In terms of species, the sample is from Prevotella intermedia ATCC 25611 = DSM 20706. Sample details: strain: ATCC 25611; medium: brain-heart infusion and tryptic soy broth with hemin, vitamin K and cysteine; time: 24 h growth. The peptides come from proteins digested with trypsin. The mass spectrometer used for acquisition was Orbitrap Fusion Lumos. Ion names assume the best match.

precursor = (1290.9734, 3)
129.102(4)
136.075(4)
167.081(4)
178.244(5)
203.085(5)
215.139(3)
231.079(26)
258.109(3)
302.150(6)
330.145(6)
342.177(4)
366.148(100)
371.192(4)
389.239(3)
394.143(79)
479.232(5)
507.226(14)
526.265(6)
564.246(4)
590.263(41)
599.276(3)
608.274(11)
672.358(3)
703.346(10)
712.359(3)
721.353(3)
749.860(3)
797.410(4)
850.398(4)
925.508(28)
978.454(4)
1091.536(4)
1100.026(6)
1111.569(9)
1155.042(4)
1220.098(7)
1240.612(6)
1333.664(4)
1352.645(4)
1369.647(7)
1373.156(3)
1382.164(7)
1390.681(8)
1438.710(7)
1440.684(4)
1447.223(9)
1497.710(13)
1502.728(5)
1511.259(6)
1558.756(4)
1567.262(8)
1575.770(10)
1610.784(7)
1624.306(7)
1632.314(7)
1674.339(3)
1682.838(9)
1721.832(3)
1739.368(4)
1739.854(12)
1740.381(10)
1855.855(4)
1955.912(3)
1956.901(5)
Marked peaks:
m/z 129.102: y1-H2O
m/z 136.075: Imm-Y
m/z 203.085: a2
m/z 215.139: internal-LT
m/z 231.079: b2
m/z 258.109: internal-EQ
m/z 342.177: internal-INN
m/z 366.148: a3
m/z 371.192: internal-IEQ
m/z 389.239: y3
m/z 394.143: b3
m/z 479.232: a4
m/z 507.226: b4
m/z 590.263: b5-H2O
m/z 608.274: b5
m/z 672.358: y6
m/z 703.346: b6-H2O
m/z 721.353: b6
m/z 850.398: b7
m/z 925.508: y8
m/z 978.454: b8
m/z 1091.536: b9
m/z 1111.569: y10
m/z 1155.042: y21-NH3 2+
m/z 1220.098: y22 2+
m/z 1240.612: y11
m/z 1333.664: y24 2+
m/z 1352.645: y12-NH3
m/z 1369.647: y12
m/z 1382.164: y25-NH3 2+
m/z 1390.681: y25 2+
m/z 1438.710: y26-NH3 2+
m/z 1440.684: y13
m/z 1447.223: y26 2+
m/z 1497.710: y14
m/z 1502.728: y27-NH3 2+
m/z 1511.259: y27 2+
m/z 1567.262: y28-NH3 2+
m/z 1575.770: y28 2+
m/z 1610.784: y15
m/z 1632.314: y29 2+
m/z 1674.339: y30-NH3 2+
m/z 1682.838: y30 2+
m/z 1721.832: y16-H2O
m/z 1739.368: y31 2+
m/z 1739.854: y16
m/z 1955.912: y18
m/z 1956.901: y18 13C
Candidate peptides:
* (+42.01)-MGYLTIEQINNILQNKTDELGAEEGEPRPADIEK [strong, 90%]
Mods: acetylation on the N-terminus; Formula: C166H268N44O60S; Error: -0.2 ppm; Intensity explained: 88%; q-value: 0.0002; Neutral mass: 3869.898 Da